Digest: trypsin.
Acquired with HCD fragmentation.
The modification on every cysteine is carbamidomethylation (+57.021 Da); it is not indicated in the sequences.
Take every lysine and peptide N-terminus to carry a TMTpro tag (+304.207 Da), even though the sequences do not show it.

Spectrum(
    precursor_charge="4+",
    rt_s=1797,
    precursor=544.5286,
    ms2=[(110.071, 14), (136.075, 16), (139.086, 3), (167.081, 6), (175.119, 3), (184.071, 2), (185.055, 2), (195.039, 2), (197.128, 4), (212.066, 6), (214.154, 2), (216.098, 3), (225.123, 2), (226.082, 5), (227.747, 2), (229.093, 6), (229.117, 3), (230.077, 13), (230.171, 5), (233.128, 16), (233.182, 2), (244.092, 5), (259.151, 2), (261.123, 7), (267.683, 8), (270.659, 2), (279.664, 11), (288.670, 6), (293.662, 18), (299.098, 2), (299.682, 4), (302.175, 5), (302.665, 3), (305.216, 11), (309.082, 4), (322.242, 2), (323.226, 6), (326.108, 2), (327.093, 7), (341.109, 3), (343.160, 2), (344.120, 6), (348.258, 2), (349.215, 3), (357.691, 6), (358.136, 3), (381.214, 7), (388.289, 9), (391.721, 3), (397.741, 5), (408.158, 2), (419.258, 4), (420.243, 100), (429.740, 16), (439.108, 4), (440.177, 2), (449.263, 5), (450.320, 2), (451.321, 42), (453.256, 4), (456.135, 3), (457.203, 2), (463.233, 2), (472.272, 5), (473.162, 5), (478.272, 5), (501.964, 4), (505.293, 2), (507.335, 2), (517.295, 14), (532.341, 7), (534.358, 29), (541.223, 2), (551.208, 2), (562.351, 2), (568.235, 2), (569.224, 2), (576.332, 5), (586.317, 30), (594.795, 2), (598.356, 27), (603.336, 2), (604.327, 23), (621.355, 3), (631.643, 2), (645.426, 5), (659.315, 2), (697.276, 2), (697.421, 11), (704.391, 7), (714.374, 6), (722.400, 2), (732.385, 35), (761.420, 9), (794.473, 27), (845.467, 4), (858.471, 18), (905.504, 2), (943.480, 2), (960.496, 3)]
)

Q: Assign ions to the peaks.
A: 451.321 y1, 598.356 y2, 299.682 y2^2, 761.420 y3, 381.214 y3^2, 858.471 y4, 429.740 y4^2, 420.243 b1, 517.295 b2, 604.327 b3, 732.385 b4, 845.467 b5, 960.496 b6, 534.358 y2-64, 267.683 y2-64^2, 697.421 y3-64, 349.215 y3-64^2, 794.473 y4-64, 397.741 y4-64^2, 586.317 b3-18, 714.374 b4-18, 943.480 b6-17, 576.332 a3, 704.391 a4, 216.098 int SQ, 226.082 int NE-18, 229.093 int NN, 229.117 int ID, 230.077 int DN, 233.128 int PY-28, 244.092 int NE, 261.123 int PY, 343.160 int IDN, 344.120 int DNN, 358.136 int NNE, 408.158 int PYM(ox), 457.203 int IDNN, 473.162 int DNNE, 136.075 Imm-Y, 305.216 whole tag

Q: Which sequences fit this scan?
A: DPSQIDNNEPYM(ox)K
Probability: 0.99

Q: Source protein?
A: Eukaryotic translation initiation factor 3 subunit I (EIF3I, Q13347), residues 129 to 141.

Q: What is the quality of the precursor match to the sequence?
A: The m/z calculates to 544.5275, so the error is +1.9 ppm.

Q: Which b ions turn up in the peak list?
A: b1, b2, b3, b4, b5 and b6.

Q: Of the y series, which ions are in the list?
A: y1, y2, y3 and y4.